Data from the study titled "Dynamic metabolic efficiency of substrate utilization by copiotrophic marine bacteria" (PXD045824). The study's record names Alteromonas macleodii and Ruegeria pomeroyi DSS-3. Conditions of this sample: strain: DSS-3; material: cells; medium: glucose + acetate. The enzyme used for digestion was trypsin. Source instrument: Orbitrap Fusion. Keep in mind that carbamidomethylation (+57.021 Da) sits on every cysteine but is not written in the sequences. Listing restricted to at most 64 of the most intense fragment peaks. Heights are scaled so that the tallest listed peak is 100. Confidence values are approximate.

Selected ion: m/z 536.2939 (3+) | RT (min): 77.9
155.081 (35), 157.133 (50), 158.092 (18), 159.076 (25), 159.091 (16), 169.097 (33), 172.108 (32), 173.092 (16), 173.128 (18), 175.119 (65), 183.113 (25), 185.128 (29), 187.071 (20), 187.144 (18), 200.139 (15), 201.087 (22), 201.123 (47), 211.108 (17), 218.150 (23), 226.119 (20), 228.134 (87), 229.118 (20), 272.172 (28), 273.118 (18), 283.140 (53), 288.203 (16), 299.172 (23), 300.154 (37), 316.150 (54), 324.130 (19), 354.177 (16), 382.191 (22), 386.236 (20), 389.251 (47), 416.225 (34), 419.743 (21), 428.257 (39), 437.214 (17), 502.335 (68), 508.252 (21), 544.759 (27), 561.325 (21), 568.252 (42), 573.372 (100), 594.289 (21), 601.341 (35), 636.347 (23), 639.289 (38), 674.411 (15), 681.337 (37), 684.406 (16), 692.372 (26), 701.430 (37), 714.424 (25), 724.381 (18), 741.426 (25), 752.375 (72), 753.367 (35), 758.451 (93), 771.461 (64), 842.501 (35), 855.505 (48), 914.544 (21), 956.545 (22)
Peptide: IMHGELAPGQALTLR
Certainty: very strong, 99%
Other possibilities: none
Calculated mass: 1605.8661 Da
Mass error: -3.9 ppm
Explained intensity: 47%
Bonds covered: 11 of 14
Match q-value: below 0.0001
Neutral mass: 1605.860 Da
Annotated peaks: 158.09 y1-NH3 | 175.12 y1 | 211.11 b4-H2O++ | 226.12 internal-APG | 283.14 internal-PGQ | 288.20 y2 | 300.15 internal-GEL | 324.13 internal-HGE | 354.18 internal-APGQ | 382.19 b3 | 389.25 y3 | 419.74 y8-NH3++ | 428.26 y8++ | 437.21 internal-HGEL | 502.34 y4 | 544.76 b11-NH3++ | 568.25 b5 | 573.37 y5 | 681.34 b6 | 684.41 y6-NH3 | 701.43 y6 | 724.38 a7 | 741.43 y7-NH3 | 752.38 b7 | 758.45 y7 | 855.51 y8
Likely also present: INAPLSIVDK (2+, m/z 535.32): 228.13 b2 | 299.17 b3 | 561.33 y5 | 674.41 y6 | 771.46 y7 | 842.50 y8 | 956.55 y9